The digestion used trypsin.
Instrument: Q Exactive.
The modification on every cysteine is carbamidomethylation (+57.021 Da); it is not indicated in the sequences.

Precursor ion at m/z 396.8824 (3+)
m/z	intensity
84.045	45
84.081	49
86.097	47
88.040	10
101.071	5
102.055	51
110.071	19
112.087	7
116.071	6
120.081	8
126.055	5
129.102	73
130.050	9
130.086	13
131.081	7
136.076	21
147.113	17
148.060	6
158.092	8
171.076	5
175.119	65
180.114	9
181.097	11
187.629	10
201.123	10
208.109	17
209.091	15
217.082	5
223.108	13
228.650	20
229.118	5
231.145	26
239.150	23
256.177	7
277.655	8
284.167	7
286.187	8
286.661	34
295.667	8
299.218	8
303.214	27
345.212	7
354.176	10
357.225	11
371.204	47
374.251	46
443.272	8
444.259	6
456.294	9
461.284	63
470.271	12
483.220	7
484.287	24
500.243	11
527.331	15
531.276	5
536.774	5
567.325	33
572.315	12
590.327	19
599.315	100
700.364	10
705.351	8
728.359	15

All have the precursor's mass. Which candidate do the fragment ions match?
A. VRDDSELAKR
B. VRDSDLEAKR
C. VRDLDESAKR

VRDLDESAKR, choice C. Matched fragment ions of the b and y series: 6 for A, 6 for B and 14 for C.

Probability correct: 0.99
Marked peaks: 84.045 [immonium E-H2O] | 84.081 [immonium K-NH3] | 86.097 [immonium L/I] | 88.040 [immonium D] | 102.055 [immonium E] | 112.087 [immonium R-NH3] | 120.081 [b2-NH3++] | 158.092 [y1-NH3] | 175.119 [y1] | 187.629 [y3++] | 201.123 [internal DL-CO] | 217.082 [internal ES] | 229.118 [internal DL] | 231.145 [y4++] | 239.150 [b2-NH3] | 256.177 [b2] | 286.187 [y2-NH3] | 286.661 [y5-H2O++] | 295.667 [y5++] | 303.214 [y2] | 354.176 [b3-NH3] | 357.225 [y3-NH3] | 371.204 [b3] | 374.251 [y3] | 443.272 [y4-H2O] | 444.259 [y4-NH3] | 456.294 [a4] | 461.284 [y4] | 484.287 [b4] | 500.243 [internal RDLD] | 536.774 [y9-NH3++] | 572.315 [y5-H2O] | 590.327 [y5] | 599.315 [b5] | 700.364 [a6] | 705.351 [y6] | 728.359 [b6]